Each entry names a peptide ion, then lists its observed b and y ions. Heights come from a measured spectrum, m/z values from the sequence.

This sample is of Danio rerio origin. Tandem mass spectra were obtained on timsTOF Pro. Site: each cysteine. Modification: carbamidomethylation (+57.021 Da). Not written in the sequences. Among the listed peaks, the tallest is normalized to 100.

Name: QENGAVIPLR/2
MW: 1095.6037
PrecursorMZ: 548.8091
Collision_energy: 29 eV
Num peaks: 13
258.108 3 b2
372.151 10 b3
385.256 100 y3
429.173 13 b4
498.340 47 y4
500.210 11 b5
597.408 26 y5
599.278 13 b6
668.445 23 y6
712.362 15 b7
725.467 27 y7
839.510 18 y8
968.552 12 y9

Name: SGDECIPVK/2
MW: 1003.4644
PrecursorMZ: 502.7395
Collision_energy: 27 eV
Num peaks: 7
343.234 100 y3
456.318 8 y4
549.161 20 b5
616.349 69 y5
745.391 24 y6
860.418 62 y7
917.440 52 y8

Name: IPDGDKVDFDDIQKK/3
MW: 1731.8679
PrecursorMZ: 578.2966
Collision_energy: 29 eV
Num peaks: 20
275.208 45 y2
403.266 69 y3
498.219 55 b5
504.753 58 y8(2+)
516.350 100 y4
609.270 100 b11(2+)
618.335 56 y10(2+)
626.314 88 b6
631.377 33 y5
675.849 66 y11(2+)
704.359 77 y12(2+)
725.383 61 b7
746.404 67 y6
761.873 14 y13(2+)
810.399 36 y14(2+)
840.410 14 b8
893.473 69 y7
1008.500 81 y8
1107.568 33 y9
1217.532 34 b11